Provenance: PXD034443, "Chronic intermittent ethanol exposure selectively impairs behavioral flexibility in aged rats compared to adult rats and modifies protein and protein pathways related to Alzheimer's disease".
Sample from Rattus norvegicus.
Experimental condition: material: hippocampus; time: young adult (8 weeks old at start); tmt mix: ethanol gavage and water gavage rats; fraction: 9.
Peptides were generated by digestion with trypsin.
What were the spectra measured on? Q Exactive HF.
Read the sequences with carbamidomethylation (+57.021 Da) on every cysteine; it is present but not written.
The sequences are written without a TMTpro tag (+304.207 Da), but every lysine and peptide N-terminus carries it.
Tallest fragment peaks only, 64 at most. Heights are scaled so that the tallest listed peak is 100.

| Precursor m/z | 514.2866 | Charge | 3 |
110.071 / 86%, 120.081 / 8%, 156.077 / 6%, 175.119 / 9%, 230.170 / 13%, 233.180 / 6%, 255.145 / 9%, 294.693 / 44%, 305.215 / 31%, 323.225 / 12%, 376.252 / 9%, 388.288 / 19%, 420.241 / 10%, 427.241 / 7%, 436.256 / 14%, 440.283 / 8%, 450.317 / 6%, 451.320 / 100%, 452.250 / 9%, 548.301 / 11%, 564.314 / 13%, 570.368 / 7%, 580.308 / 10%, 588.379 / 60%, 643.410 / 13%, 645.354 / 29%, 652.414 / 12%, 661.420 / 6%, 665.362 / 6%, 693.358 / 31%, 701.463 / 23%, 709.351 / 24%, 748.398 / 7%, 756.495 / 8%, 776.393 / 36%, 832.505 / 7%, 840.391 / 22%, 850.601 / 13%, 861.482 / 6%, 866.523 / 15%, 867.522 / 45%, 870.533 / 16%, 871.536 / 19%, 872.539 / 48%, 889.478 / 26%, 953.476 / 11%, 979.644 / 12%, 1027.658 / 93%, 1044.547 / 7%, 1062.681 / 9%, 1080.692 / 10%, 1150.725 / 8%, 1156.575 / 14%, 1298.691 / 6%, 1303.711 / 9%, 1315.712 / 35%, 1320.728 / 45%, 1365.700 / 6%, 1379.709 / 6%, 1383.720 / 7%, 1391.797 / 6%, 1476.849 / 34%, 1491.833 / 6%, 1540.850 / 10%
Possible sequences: {"M(+15.99)QEMLHK": "80%", "MQEM(+15.99)LHK": "20%"}
The site of the modification is ambiguous.
Ions assigned under the best match: 451.32: y1 | 588.38: y2 | 294.69: y2^2 | 701.46: y3 | 832.51: y4 | 452.25: b1 | 580.31: b2 | 709.35: b3 | 840.39: b4 | 953.48: b5 | 570.37: y2-18 | 645.35: b3-64 | 776.39: b4-64 | 889.48: b5-64 | 1540.85: precursor | 110.07: immonium H | 305.22: tag ion